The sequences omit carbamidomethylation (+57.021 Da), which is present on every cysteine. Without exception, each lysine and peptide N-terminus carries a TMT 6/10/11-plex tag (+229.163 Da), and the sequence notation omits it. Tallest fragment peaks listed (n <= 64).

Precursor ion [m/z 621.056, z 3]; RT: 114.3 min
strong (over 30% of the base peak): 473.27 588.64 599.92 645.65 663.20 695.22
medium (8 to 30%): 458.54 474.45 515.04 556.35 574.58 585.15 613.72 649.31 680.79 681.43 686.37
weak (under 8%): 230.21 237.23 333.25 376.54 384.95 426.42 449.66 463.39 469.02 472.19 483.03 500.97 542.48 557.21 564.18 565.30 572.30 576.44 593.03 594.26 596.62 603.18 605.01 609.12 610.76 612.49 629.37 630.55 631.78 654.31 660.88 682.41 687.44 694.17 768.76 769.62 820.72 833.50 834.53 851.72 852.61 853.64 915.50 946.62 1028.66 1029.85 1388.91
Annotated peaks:
* 473.27 = y2
* 237.23 = y2^2
* 572.30 = y3
* 629.37 = y4
* 686.37 = y5
* 833.50 = y6
* 946.62 = y7
* 542.48 = b3
* 384.95 = b5^2
* 915.50 = b6
* 458.54 = b6^2
* 1028.66 = b7
* 515.04 = b7^2
* 588.64 = b8^2
* 645.65 = b10^2
* 695.22 = b11^2
* 474.45 = y2 13C
* 630.55 = y4 13C
* 687.44 = y5 13C
* 834.53 = y6 13C
* 1029.85 = b7 13C
ID: RGVLLM[+15.9949]LFGGVPK (0.99)
Monoisotopic mass: 1860.1425 Da | Bonds covered: 8 of 12 | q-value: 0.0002 | Neutral mass: 1860.146 Da | Stretches of unproven order: R1-V3, P12-K13

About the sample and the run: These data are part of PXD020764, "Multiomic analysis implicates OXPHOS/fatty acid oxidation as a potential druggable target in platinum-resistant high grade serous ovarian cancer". Sample: Homo sapiens. The sample: material: cells; health: high grade serous ovarian cancer; extract: acetyl-lysine peptide enrichment (acetylome); multiplexed conditions: cell line pairs (platinum-sensitive and resistant), carboplatin 8 h, 24 h or vehicle, plus bridge channel. Peptides were generated by digestion with trypsin. Acquired on Orbitrap Fusion with CID. Low-resolution MS/MS; allow 0.5 m/z on fragment masses.